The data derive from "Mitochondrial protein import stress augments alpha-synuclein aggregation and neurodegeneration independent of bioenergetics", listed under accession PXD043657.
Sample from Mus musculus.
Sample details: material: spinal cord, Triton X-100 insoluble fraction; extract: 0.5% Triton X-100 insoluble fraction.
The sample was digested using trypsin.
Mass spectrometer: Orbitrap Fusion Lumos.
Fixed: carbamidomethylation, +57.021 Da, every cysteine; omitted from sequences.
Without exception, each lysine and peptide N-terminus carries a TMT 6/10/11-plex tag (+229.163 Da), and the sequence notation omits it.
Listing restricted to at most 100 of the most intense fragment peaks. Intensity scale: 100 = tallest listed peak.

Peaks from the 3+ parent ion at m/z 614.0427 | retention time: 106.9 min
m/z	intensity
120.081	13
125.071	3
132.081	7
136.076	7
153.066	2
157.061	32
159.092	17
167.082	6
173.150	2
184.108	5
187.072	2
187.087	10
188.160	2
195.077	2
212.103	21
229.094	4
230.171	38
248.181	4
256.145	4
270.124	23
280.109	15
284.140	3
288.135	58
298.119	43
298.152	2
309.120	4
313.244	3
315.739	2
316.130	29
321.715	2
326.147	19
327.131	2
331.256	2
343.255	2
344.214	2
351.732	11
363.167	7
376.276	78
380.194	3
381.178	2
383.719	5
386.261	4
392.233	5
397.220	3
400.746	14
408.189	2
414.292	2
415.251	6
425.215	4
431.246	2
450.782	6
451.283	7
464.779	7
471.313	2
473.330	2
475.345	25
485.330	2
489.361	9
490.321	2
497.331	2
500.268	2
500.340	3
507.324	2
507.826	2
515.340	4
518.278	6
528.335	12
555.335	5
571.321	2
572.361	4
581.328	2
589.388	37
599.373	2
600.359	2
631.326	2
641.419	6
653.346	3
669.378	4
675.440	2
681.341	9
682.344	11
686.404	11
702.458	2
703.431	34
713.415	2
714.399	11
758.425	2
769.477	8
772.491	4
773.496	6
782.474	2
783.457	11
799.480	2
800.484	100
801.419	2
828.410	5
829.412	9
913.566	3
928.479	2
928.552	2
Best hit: GQIIQVEAPWIK, almost certain, 99%
Modifications: only the fixed ones
Monoisotopic mass: 1839.1024 Da
Error: +2.1 ppm
Matched intensity: 20%
Bonds covered: 8 of 11
Taxon: Mus musculus
Measured neutral mass: 1839.106 Da
Peaks accounted for:
376.276,y1 +K
489.361,y2 +I
675.440,y3 +W
772.491,y4 +P
600.359,y8 2+
415.251,b2 +GQ
528.335,b3 +I
641.419,b4 +I
769.477,b5 +Q
500.340,a3
159.092,imm(W)
230.171,cleaved tag